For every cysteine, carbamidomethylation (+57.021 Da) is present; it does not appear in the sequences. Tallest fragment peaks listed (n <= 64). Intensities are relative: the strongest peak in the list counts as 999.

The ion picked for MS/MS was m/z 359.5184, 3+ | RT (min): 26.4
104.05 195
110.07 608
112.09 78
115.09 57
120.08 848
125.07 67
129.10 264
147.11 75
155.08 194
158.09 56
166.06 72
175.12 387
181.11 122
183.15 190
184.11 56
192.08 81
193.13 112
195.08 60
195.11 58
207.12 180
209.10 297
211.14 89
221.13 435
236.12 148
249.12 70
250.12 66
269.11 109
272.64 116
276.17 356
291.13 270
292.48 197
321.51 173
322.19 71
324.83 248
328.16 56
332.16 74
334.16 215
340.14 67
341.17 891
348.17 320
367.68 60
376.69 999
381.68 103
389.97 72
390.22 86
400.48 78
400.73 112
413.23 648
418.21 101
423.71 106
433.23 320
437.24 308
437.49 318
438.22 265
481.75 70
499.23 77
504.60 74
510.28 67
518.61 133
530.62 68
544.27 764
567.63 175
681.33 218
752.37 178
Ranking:
* NPLAHMHTR (firm)
Modifications: none
Matched intensity: 55%
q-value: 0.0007
Measured neutral mass: 1075.533 Da
Stretches of unproven order: none
Peaks accounted for: 376.69 y6++, 341.17 y5++, 544.27 y4, 413.23 y3, 110.07 H immonium, 175.12 y1, 276.17 y2, 433.23 y7++, 209.10 int AH, 681.33 y5, 104.05 M immonium, 183.15 int PL-CO, 207.12 y3++, 752.37 y6, 321.51 y8+++, 181.11 int AH-CO, 272.64 y4++, 269.11 int HM, 211.14 int PL, 112.09 R-NH3 immonium, 332.16 y5-H2O++, 322.19 int LAH, 481.75 y8++, 340.14 int AHM, 367.68 y6-H2O++, 195.08 b2-NH3, 158.09 y1-NH3, 184.11 a2

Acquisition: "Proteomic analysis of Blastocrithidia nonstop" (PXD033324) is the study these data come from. Recorded for this sample: organism: Blastocrithidia nonstop; strain: p57; material: cells; extract: tryptic peptides (FASP). The protease used was trypsin. The fragmentation method was HCD, and the measurements were made on LTQ Orbitrap Elite.